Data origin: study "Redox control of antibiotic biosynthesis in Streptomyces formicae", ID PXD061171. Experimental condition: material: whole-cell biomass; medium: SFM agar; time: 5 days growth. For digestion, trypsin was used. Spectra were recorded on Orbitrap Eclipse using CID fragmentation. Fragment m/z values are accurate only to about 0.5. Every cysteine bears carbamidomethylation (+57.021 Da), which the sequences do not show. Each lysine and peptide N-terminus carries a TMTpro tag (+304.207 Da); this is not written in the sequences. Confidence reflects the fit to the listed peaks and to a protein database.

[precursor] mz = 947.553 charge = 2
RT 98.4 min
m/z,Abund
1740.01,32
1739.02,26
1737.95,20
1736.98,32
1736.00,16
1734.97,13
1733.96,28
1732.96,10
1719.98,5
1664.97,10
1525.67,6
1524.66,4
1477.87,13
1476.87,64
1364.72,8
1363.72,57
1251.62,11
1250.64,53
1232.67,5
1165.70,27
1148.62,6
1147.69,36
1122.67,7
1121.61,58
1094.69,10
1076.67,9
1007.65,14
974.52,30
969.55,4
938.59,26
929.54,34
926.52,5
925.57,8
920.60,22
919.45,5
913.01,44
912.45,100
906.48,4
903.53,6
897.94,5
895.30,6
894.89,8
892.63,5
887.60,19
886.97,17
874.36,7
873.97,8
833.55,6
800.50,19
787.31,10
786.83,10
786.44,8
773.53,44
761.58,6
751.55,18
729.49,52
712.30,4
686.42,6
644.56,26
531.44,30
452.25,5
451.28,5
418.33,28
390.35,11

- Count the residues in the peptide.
  15 amino acid residues.

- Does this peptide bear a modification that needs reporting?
  None.

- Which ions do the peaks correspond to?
  a(1)+ at 390.35; b(1)+ at 418.33; b(2)+ at 531.44; b(3)+ at 644.56; y(7)+ at 729.49; b(4)+ at 773.53; y(8)+ at 800.50; y(9)+ at 887.60; a(5)+ at 892.63; b(5)+ at 920.60; prec-H2O++ at 938.59; y(10)+ at 974.52; b(6)+ at 1007.65; b(7)-H2O+ at 1076.67; b(7)+ at 1094.69; y(11)+ at 1121.61; y(11)+ 13C at 1122.67; b(8)-H2O+ at 1147.69; b(8)-H2O+ 13C at 1148.62; b(8)+ at 1165.70; y(12)-H2O+ at 1232.67; y(12)+ at 1250.64; y(12)+ 13C at 1251.62; y(13)+ at 1363.72; y(13)+ 13C at 1364.72; y(14)+ at 1476.87; y(14)+ 13C at 1477.87; b(14)+ at 1719.98

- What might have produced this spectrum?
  {"LLLEFSSAPGTVLSR": 0.99}

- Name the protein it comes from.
  Transcriptional regulatory protein CseB (KY5_4501c, A0A291QCT8), residues 176 to 190; it is shared, with other genes numbering 1.

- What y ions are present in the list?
  y7, y8, y9, y10, y11, y12, y13 and y14.